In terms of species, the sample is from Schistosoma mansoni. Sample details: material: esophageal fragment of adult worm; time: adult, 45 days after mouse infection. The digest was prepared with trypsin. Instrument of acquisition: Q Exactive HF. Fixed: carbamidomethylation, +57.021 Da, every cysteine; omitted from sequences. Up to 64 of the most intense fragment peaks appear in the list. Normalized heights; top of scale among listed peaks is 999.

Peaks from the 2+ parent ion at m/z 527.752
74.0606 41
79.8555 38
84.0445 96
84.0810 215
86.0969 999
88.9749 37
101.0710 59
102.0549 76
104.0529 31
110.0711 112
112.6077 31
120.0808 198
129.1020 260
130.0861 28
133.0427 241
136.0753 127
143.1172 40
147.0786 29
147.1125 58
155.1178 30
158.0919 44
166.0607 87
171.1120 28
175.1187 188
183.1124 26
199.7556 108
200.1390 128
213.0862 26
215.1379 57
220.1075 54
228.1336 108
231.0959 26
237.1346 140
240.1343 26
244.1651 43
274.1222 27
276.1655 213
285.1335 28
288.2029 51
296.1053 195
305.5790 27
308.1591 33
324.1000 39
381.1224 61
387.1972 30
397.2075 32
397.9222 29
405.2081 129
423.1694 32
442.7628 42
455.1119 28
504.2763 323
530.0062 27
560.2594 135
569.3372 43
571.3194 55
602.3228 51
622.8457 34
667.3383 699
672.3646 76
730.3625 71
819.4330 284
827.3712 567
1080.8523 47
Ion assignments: 74.06 [immonium T]; 84.04 [immonium E-H2O]; 86.10 [immonium L/I]; 102.05 [immonium E]; 133.04 [immonium C(cam)]; 136.08 [immonium Y]; 143.12 [int GL-CO]; 158.09 [y_1-NH3]; 171.11 [int GL]; 175.12 [y_1]; 200.14 [a_3]; 213.09 [int ET-H2O]; 228.13 [b_3]; 231.10 [int ET]; 274.12 [int LC]; 276.17 [y_2]; 296.11 [int CY-CO]; 324.10 [int CY]; 387.20 [y_3-H2O]; 405.21 [y_3]; 423.17 [int CYV]; 504.28 [y_4]; 667.34 [y_5]; 827.37 [y_6]
Possible sequences:
1. GGLCYVETR	0.99
Monoisotopic mass: 1053.4913 Da
Cleavages seen: 6 of 8
Species: Schistosoma mansoni
Precursor neutral mass: 1053.489 Da
Order not shown by the fragments: G1-L3